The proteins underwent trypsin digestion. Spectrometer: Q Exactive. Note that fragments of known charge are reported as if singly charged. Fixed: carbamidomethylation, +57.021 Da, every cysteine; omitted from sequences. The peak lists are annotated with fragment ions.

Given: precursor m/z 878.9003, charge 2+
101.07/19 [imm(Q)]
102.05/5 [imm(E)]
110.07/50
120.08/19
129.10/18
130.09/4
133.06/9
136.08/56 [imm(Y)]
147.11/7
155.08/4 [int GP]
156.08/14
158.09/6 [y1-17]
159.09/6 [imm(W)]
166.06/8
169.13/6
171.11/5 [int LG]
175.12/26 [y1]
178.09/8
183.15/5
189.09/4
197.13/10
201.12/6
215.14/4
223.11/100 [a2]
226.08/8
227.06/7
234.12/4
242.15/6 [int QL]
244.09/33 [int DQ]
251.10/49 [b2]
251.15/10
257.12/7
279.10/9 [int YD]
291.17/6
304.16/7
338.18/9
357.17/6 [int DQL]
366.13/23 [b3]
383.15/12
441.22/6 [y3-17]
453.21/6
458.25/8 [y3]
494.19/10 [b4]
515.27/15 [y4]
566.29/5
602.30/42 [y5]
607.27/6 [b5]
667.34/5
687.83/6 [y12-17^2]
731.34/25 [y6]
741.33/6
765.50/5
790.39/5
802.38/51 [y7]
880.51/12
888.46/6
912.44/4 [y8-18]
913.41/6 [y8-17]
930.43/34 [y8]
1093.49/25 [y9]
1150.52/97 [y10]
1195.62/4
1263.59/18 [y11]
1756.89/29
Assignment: SYDQLGYQAESGPWR (0.99)
Chemical formula: C78H109N21O26
Calculated mass: 1755.7853 Da
Error: +0.4 ppm
Bond coverage: 12 of 14
Precursor neutral mass: 1755.786 Da
Residues the ladder does not order: S1-Y2, P13-W14